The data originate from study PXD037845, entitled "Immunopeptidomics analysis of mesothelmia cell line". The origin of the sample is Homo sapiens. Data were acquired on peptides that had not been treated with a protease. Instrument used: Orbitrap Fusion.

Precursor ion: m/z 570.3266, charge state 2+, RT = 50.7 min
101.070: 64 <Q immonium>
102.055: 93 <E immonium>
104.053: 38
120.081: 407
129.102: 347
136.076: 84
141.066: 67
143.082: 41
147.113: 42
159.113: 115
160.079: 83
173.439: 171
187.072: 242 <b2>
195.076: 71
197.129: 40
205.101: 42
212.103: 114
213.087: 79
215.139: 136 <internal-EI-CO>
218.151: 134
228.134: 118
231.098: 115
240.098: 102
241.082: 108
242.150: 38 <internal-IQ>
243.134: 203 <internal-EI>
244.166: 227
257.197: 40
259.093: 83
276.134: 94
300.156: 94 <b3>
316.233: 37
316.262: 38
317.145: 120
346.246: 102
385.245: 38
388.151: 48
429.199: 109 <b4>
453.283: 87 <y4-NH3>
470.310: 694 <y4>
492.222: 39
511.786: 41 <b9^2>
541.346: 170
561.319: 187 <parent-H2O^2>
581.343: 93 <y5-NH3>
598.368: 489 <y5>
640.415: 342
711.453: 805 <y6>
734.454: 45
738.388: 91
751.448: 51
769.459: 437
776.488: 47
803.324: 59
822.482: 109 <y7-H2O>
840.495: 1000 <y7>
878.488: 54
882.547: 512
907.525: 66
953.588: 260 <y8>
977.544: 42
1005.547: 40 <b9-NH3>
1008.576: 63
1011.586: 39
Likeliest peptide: GEIEIQPRVV (very high, 99%)
Modifications: none | Molecular formula: C50H86N14O16 | Intensity explained: 48% | Cleavages seen: 6 of 9 | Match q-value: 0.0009 | Protein: Nucleosome assembly protein 1-like 3 (NAP1L3, Q99457) | Species: Homo sapiens | Order not shown by the fragments: G1-E2, P7-V9